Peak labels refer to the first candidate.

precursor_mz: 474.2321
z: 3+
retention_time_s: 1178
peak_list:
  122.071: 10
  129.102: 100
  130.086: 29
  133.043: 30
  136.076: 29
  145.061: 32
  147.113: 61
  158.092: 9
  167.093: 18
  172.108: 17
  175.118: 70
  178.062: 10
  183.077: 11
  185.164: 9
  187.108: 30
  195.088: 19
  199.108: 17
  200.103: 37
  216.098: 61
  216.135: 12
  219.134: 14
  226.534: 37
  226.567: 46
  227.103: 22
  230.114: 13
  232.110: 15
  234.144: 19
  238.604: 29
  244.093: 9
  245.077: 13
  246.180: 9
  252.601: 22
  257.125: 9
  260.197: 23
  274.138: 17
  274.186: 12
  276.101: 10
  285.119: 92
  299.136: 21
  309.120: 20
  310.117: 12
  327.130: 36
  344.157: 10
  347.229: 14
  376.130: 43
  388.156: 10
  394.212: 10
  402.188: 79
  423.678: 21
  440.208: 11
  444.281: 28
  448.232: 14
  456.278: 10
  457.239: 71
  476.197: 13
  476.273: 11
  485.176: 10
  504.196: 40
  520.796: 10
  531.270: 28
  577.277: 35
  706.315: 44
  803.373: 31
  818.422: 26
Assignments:
  129.102 y1-H2O
  130.086 y1-NH3
  147.113 y1
  167.093 a2
  195.088 b2
  216.135 y2-H2O
  234.144 y2
  252.601 b5²⁺
  347.229 y3
  388.156 b8²⁺
  423.678 b9²⁺
  476.197 a5
  476.273 y4
  504.196 b5
  818.422 y8
Rank 1: GHGDHVGDAVELSK, secure, 99%
Mods: none; Calculated mass: 1419.6743 Da; Explained intensity: 25%; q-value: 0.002; Source protein: UPF0173 metal-dependent hydrolase CBS1_01450 (CBS1_01450, A0ABX5QQ28); Protein positions: 51-64; Observed mass: 1419.674 Da; Stretches of unproven order: G1-H2, G3-H5, G7-D8

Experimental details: Derived from Fervidobacterium changbaicum. Proteolysis was carried out with trypsin. Measurements were performed with Orbitrap Exploris 480 as the instrument.